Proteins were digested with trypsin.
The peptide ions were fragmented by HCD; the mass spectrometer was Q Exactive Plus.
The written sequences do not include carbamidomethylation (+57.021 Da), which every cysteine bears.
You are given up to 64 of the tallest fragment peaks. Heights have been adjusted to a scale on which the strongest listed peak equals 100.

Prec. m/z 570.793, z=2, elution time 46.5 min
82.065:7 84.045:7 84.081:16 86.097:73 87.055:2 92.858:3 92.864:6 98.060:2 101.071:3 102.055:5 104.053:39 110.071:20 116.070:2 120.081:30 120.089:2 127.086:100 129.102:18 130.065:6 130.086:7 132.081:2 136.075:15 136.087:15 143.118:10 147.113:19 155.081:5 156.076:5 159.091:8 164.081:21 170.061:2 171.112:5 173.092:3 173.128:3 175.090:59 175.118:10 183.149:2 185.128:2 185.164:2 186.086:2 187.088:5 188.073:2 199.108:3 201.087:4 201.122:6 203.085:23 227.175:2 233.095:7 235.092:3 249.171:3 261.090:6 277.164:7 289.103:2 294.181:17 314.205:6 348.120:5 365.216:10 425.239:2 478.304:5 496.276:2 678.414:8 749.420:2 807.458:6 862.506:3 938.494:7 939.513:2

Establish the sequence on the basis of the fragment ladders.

The neutral mass calculated from the precursor m/z 570.793 and charge 2+ is 1139.571 Da.

y ions read from the C-terminal end; the starting point is water plus a proton (19.018):
y1 147.113: +128.095 = K
y2 294.181: +147.068 = F
y3 365.216: +71.035 = A
y4 478.304: +113.088 = L/I
y6 678.414: +200.110 = a gap that may be L/I + S, or T + V (this step gives no order)
y7 807.458: +129.044 = E
y8 938.494: +131.036 = M
Beyond the last y ion, up to the whole peptide (MH+): 202.08 = a gap that may be A + M, or T + T (this step gives no order)

Result: <gap 202.08>ME<gap 200.110>LAFK, incomplete where a mass is shown. Leu and Ile weigh the same, so both are written L.

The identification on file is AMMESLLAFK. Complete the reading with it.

AM weighs 202.078, for the gap of 202.08.
SL weighs 200.116, for the gap of 200.110.
The peptide's calculated mass is 1139.572 Da.

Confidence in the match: 99%
Annotated peaks: 84.045 imm E-H2O | 84.081 imm K-NH3 | 86.097 imm L/I | 102.055 imm E | 104.053 imm M | 120.081 imm F | 129.102 y1-H2O | 130.086 y1-NH3 | 147.113 y1 | 173.128 int SL-CO | 175.090 a2 | 185.128 int LA | 201.122 int SL | 203.085 b2 | 227.175 int LL | 233.095 int ME-CO | 261.090 int ME | 294.181 y2 | 314.205 int SLL | 348.120 int MES | 365.216 y3 | 478.304 y4 | 678.414 y6 | 807.458 y7 | 938.494 y8